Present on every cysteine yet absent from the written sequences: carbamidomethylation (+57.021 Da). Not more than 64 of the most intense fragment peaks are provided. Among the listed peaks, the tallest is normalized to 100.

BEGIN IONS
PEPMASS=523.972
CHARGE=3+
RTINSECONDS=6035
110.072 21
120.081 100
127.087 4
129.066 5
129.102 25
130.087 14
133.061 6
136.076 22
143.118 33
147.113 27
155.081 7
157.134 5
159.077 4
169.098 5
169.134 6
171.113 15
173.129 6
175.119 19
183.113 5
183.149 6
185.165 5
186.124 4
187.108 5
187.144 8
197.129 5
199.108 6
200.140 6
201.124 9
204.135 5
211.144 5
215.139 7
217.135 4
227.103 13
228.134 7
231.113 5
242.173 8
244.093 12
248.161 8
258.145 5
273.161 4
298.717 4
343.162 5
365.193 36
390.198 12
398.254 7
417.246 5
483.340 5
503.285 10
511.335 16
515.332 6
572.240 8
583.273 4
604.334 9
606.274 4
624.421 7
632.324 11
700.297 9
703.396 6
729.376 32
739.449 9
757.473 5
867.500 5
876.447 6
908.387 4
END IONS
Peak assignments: 147.113 (y1), 248.161 (y2), 604.334 (y5), 703.396 (y6), 398.254 (b3), 511.335 (b4), 624.421 (b5), 739.449 (b6), 867.500 (b7), 129.102 (y1-H2O), 130.087 (y1-NH3), 127.087 (b2-NH3++), 483.340 (a4)
Likeliest peptide: IRQLLDQVDQITK
Confidence: secure, 99%
Formula: C68H120N20O22
Order not fixed by the main ion series: I1-Q3, D9-I11

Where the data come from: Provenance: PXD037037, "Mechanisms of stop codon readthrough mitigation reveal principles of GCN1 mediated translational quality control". Species in the dataset: Caenorhabditis elegans and Homo sapiens. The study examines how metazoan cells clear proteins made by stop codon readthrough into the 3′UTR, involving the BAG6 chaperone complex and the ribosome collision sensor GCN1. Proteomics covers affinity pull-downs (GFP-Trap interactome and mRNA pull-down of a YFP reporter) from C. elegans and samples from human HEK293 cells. Peptides were generated by digestion with trypsin. The spectra come from Q Exactive HF, and fragmentation was by HCD.